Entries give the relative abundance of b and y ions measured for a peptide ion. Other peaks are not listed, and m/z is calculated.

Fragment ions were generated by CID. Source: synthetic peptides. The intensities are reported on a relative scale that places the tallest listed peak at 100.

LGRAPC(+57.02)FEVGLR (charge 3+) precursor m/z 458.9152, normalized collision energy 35
144.605 1 y2^2
164.111 1 b3^2
171.113 1 b2
173.116 1 y3^2
175.119 6 y1
199.629 1 b4^2
222.650 4 y4^2
248.156 3 b5^2
287.171 1 y5^2
288.203 6 y2
327.214 3 b3
328.171 52 b6^2
345.224 91 y3
360.706 15 y6^2
398.251 8 b4
401.705 1 b7^2
444.293 100 y4
466.226 46 b8^2
489.247 5 y8^2
495.304 1 b5
515.761 36 b9^2
544.271 7 b10^2
573.336 64 y5
600.813 2 b11^2
602.816 11 y10^2
631.327 43 y11^2
655.334 21 b6
720.404 37 y6
802.403 9 b7
880.435 1 y7
931.445 9 b8
977.487 1 y8
1030.514 1 b9
1048.524 1 y9
1087.535 1 b10

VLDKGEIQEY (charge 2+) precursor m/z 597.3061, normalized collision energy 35
182.081 15 y1
213.160 12 b2
257.155 1 b5^2
311.124 20 y2
328.187 5 b3
378.219 1 b7^2
433.716 2 y7^2
439.182 33 y3
442.248 11 b8^2
456.282 10 b4
506.769 97 b9^2
513.303 4 b5
547.772 5 y9^2
552.266 20 y4
642.346 32 b6
681.309 3 y5
738.330 8 y6
755.430 78 b7
866.425 9 y7
883.488 100 b8
981.452 55 y8
1012.531 66 b9
1094.536 3 y9

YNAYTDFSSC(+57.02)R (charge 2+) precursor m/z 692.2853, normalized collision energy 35
278.114 34 b2
328.645 5 y5^2
335.150 5 y2
349.151 36 b3
386.158 1 y6^2
422.182 24 y3
436.682 1 y7^2
509.214 34 y4
512.214 13 b4
518.214 7 y8^2
553.732 10 y9^2
610.754 9 y10^2
613.262 8 b5
656.282 40 y5
728.289 10 b6
771.309 47 y6
872.357 100 y7
875.357 8 b7
962.389 6 b8
1035.420 77 y8
1049.421 2 b9
1106.457 72 y9
1209.452 5 b10
1220.500 2 y10

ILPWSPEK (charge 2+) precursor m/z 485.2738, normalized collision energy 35
147.113 1 y1
227.175 16 b2
276.155 1 y2
323.663 1 y5^2
324.228 1 b3
372.190 100 y6^2
428.732 1 y7^2
460.240 1 y4
510.307 1 b4
597.340 1 b5
646.320 1 y5
694.392 1 b6
743.372 58 y6
823.435 1 b7
856.456 1 y7

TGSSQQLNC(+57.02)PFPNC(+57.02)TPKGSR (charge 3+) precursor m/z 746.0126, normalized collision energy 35
224.137 1 y4^2
246.108 1 b3
262.151 3 y2
272.664 3 y5^2
319.172 4 y3
323.188 4 y6^2
333.140 1 b4
403.203 3 y7^2
447.267 3 y4
460.224 5 y8^2
461.199 6 b5
508.751 100 y9^2
544.320 16 y5
582.285 12 y10^2
589.258 12 b6
630.811 64 y11^2
645.368 6 y6
702.342 34 b7
710.827 83 y12^2
805.398 4 y7
816.385 11 b8
824.390 93 y14^2
888.419 69 y15^2
919.441 5 y8
952.449 27 y16^2
959.433 9 b17^2
976.415 17 b9
987.943 5 b18^2
1016.494 34 y9
1031.459 3 b19^2
1039.481 16 y18^2
1067.991 3 y19^2
1220.536 8 b11
1260.615 7 y11
1317.589 1 b12
1420.646 1 y12
1591.663 1 b14
1692.710 1 b15

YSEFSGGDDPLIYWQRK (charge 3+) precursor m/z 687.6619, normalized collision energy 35
216.140 2 y3^2
251.103 6 b2
303.214 1 y2
309.180 1 y4^2
380.145 7 b3
390.711 1 y5^2
431.272 1 y3
447.253 1 y6^2
503.795 1 y7^2
527.214 8 b4
552.322 10 y8^2
609.835 8 y9^2
614.246 5 b5
617.352 2 y4
667.349 3 y10^2
671.267 2 b6
695.859 9 y11^2
724.370 79 y12^2
728.289 1 b7
767.886 100 y13^2
780.415 3 y5
841.420 80 y14^2
893.499 1 y6
905.942 59 y15^2
949.458 20 y16^2
958.342 2 b9
1006.583 1 y7
1103.636 5 y8
1168.479 1 b11
1218.663 1 y9
1281.563 1 b12
1333.690 1 y10
1444.627 1 b13

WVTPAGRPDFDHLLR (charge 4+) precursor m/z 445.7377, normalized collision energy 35
175.119 1 y1
180.120 1 y4^3
201.147 2 y3^2
218.462 1 y5^3
267.485 1 y6^3
269.677 7 y4^2
286.155 5 b2
288.203 2 y2
327.190 1 y5^2
338.179 1 y8^3
387.203 2 b3
390.212 1 y9^3
400.724 7 y6^2
401.287 9 y3
409.219 1 y10^3
432.898 2 y11^3
433.238 2 b8^2
460.555 5 b12^3
465.249 56 y12^3
484.255 2 b4
490.751 1 b9^2
498.249 2 b13^3
498.932 100 y13^3
506.764 1 y8^2
531.955 8 y14^3
538.346 2 y4
555.293 1 b5
564.285 1 b10^2
612.314 1 b6
613.325 5 y10^2
621.799 1 b11^2
648.844 4 y11^2
653.373 1 y5
690.328 1 b12^2
697.370 18 y12^2
746.870 1 b13^2
747.894 1 y13^2
768.415 1 b7
800.441 1 y6
803.412 1 b14^2
915.468 1 y7
1012.521 1 y8
1225.644 1 y10

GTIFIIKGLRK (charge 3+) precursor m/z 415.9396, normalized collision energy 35
147.113 1 y1
159.076 5 b2
208.653 1 y3^2
237.163 2 y4^2
272.160 1 b3
301.211 5 y5^2
303.214 1 y2
357.753 3 y6^2
387.250 2 b7^2
416.298 1 y3
419.229 1 b4
472.302 1 b9^2
473.319 6 y4
487.829 42 y8^2
532.313 1 b5
544.371 100 y9^2
550.353 7 b10^2
601.414 2 y5
645.397 1 b6
714.498 1 y6
773.492 1 b7
827.583 1 y7
943.598 1 b9

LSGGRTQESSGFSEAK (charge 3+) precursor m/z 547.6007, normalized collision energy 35
174.100 1 y3^2
201.123 5 b2
218.150 1 y2
236.137 1 b5^2
258.145 1 b3
291.150 1 y5^2
315.166 1 b4
319.661 1 y6^2
347.193 1 y3
350.690 1 b7^2
363.177 1 y7^2
406.693 1 y8^2
415.212 2 b8^2
434.225 1 y4
458.728 2 b9^2
471.214 1 y9^2
471.267 1 b5
502.244 2 b10^2
530.755 1 b11^2
535.243 1 y10^2
572.315 1 b6
581.293 2 y5
585.767 1 y11^2
604.289 1 b12^2
638.314 6 y6
647.805 1 b13^2
663.818 1 y12^2
692.329 2 y13^2
700.374 1 b7
712.326 7 b14^2
720.839 100 y14^2
725.346 5 y7
747.845 1 b15^2
764.355 54 y15^2
812.378 3 y8
829.416 1 b8
916.448 1 b9
941.421 1 y9
1003.480 1 b10
1060.502 1 b11
1069.480 1 y10
1207.570 1 b12
1294.602 1 b13

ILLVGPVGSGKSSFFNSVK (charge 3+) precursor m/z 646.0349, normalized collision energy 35
224.132 1 y4^2
227.175 8 b2
246.181 1 y2
333.213 1 y3
340.259 5 b3
371.200 1 y6^2
414.716 1 y7^2
439.328 4 b4
447.256 1 y4
458.232 1 y8^2
496.349 2 b5
511.324 1 b11^2
522.280 1 y9^2
550.790 1 y10^2
554.840 1 b12^2
593.402 1 b6
594.306 1 y11^2
594.325 1 y5
598.356 1 b13^2
622.817 1 y12^2
672.351 1 y13^2
692.471 1 b7
720.878 4 y14^2
741.393 1 y6
745.424 1 b15^2
749.388 34 y15^2
749.492 34 b8
798.923 29 y16^2
802.446 1 b16^2
828.425 1 y7
836.524 1 b9
845.962 1 b17^2
855.465 100 y17^2
893.545 1 b10
895.496 2 b18^2
912.007 4 y18^2
915.457 1 y8
1021.640 1 b11
1043.552 1 y9
1100.573 1 y10
1108.672 1 b12
1195.704 1 b13
1244.627 1 y12

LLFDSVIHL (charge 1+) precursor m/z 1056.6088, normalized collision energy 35
374.244 1 b3
382.245 11 y3
481.313 2 y4
489.271 8 b4
568.345 12 y5
576.303 2 b5
675.371 25 b6
683.372 4 y6
788.455 18 b7
830.441 12 y7
925.514 100 b8
943.525 15 y8

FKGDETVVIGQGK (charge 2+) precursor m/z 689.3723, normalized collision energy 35
204.134 2 y2
276.171 16 b2
301.187 1 y6^2
332.193 2 y3
333.192 1 b3
389.193 29 b7^2
389.214 29 y4
401.245 1 y8^2
448.219 10 b4
495.269 1 b9^2
502.298 28 y5
523.280 1 y10^2
577.262 7 b5
601.367 28 y6
615.838 31 y12^2
616.320 31 b12^2
678.309 5 b6
700.435 11 y7
777.378 16 b7
801.483 21 y8
876.446 21 b8
930.525 19 y9
989.530 30 b9
1045.552 9 y10
1046.552 6 b10
1102.574 100 y11
1174.610 8 b11
1230.669 1 y12
1231.632 3 b12

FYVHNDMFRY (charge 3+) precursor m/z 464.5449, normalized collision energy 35
182.081 3 y1
243.129 1 y3^2
274.137 1 b4^2
308.649 1 y4^2
311.139 15 b2
331.158 2 b5^2
338.182 2 y2
366.163 1 y5^2
388.672 7 b6^2
410.207 3 b3
423.184 2 y6^2
454.192 3 b7^2
485.251 21 y3
491.714 12 y7^2
541.248 100 y8^2
547.266 2 b4
605.777 2 b9^2
616.291 7 y4
622.779 53 y9^2
661.309 1 b5
731.318 2 y5
776.336 2 b6
845.361 5 y6
907.377 1 b7
982.420 1 y7